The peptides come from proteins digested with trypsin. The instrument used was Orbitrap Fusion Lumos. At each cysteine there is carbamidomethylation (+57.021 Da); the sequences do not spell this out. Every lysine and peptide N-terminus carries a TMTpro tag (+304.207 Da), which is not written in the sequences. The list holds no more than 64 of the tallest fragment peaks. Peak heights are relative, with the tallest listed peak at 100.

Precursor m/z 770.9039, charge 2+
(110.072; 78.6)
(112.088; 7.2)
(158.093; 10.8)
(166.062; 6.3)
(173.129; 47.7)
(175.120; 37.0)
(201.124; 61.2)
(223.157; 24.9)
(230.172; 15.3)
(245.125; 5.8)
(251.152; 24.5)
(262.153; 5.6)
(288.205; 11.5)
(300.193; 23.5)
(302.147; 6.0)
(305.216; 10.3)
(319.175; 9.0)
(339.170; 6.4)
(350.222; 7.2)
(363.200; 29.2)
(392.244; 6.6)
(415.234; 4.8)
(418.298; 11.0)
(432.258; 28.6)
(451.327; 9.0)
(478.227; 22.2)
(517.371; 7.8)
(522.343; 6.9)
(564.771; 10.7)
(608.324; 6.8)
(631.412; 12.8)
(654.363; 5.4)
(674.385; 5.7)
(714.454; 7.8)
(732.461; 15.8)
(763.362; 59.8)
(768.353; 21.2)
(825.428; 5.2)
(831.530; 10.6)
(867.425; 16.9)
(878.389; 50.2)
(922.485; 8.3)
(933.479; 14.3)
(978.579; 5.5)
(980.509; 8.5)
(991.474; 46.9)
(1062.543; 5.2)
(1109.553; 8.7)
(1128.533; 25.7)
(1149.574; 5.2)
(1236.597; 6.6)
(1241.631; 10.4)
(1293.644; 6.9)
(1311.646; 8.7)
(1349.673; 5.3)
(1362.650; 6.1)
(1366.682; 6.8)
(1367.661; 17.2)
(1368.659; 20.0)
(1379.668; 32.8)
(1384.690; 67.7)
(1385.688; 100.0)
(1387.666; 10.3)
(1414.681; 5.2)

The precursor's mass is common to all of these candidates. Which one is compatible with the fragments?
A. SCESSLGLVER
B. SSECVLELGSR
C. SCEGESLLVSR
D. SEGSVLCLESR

SSECVLELGSR, option B. Matched b and y fragment ions: 5 for A, 15 for B, 5 for C and 5 for D.

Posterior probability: 0.99
Labelled peaks: 112.09 (imm(R-NH3)), 158.09 (y1-NH3), 175.12 (y1), 245.13 (y2-NH3), 262.15 (y2), 302.15 (y3-NH3), 305.22 (cleaved tag), 319.18 (y3), 392.24 (b1), 415.23 (y4-NH3), 432.26 (y4), 608.32 (b3), 674.39 (y6), 768.35 (b4), 867.43 (b5), 933.48 (y8), 980.51 (b6), 1062.54 (y9), 1109.55 (b7), 1149.57 (y10), 1366.68 (b10)
Probable co-eluting peptide: LVNTVPSATAEPGDSDK (3+), giving 517.37 (b2), 631.41 (b3), 732.46 (b4), 825.43 (y5), 831.53 (b5), 922.49 (y6)